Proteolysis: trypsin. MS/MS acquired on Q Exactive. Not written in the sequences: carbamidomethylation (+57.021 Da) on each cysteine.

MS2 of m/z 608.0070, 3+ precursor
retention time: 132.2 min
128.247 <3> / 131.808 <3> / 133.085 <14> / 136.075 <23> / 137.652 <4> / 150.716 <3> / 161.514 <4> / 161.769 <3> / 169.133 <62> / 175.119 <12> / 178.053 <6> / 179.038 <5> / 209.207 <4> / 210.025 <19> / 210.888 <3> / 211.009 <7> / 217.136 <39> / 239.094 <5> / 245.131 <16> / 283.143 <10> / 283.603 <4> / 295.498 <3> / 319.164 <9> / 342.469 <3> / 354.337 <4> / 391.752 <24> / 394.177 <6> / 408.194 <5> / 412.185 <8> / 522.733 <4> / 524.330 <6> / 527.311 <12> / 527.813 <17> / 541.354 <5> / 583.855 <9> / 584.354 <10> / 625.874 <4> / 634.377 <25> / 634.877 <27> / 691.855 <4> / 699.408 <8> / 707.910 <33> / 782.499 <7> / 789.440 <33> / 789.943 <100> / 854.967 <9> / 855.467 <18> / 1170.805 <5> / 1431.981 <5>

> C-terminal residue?
The residue is arginine (R).

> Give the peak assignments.
175.12: y1
541.35: y4
782.50: y6
391.75: y6(2+)
527.31: y9(2+)
583.86: y10(2+)
634.38: y11(2+)
707.91: y12(2+)
789.44: y13(2+)
854.97: y14(2+)
245.13: b2
408.19: b3
524.33: y4-17
217.14: a2
394.18: int(YFT-18)
412.19: int(YFT)
136.08: Imm-Y
584.35: y10(2+) iso1
634.88: y11(2+) iso1
855.47: y14(2+) iso1

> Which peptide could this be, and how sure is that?
1. LMYFTLGVDQLPLRR [99%]

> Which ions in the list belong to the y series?
y1, y4, y6, y9, y10, y11, y12, y13 and y14.

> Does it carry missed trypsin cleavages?
The peptide has 1, after R14.

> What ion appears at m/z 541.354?
That's y4 at m/z 541.354, in other words the last 4 residues (PLRR), charge 1+.